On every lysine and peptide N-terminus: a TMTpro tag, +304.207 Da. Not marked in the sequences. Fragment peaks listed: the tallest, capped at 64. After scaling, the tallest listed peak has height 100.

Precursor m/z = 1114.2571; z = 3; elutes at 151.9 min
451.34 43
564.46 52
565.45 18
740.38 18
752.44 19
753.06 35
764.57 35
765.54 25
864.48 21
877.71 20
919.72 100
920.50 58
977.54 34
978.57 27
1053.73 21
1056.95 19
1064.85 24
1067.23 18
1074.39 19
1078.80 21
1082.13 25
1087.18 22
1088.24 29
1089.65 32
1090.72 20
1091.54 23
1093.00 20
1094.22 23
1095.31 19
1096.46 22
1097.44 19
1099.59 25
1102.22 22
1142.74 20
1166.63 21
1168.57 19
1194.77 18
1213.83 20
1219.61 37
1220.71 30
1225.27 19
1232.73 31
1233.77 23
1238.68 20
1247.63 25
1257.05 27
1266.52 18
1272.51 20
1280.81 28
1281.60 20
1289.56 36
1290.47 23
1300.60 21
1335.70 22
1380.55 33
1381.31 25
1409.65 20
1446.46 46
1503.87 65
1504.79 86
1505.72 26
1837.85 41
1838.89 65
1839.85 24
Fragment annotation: 451.34 -> y1 | 564.46 -> y2 | 764.57 -> y4 | 877.71 -> y5 | 1220.71 -> y8 | 1503.87 -> y11 | 752.44 -> y11++ | 864.48 -> b5 | 977.54 -> b6 | 1219.61 -> b8 | 1837.85 -> b13 | 919.72 -> b13++ | 1232.73 -> b19++ | 1289.56 -> b20++ | 565.45 -> y2 13C | 978.57 -> b6 13C
Suggested sequence: DTDEVIELDFDQLPEGDEVISILK - highly likely, 90%
Modified residues: only the fixed ones
Elemental formula: C136[13C]14H240N28[15N]4O52
Bond coverage: 9 of 23
Protein match: RNA polymerase-associated protein CTR9 homolog (CTR9, Q6PD62)
Position in protein: 12-35
Order not shown by the fragments: D1-V5, E7-L8, D9-L13, P14-G16, D17-V19, S21-I22

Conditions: Origin (species): Homo sapiens. HEK293T cells were subjected to Torin1 treatment or withdrawal of single amino acids, and newly synthesized proteins were labelled with azidohomoalanine, enriched on streptavidin and quantified by TMTpro 16plex. Conditions of this sample: strain: HEK293T; material: cultured cells; extract: AHA-labelled newly synthesized proteins, streptavidin enrichment. Protease for the digest: trypsin. Instrument: Orbitrap Fusion Lumos (fragmentation by CID). Low-resolution MS/MS; allow 0.5 m/z on fragment masses.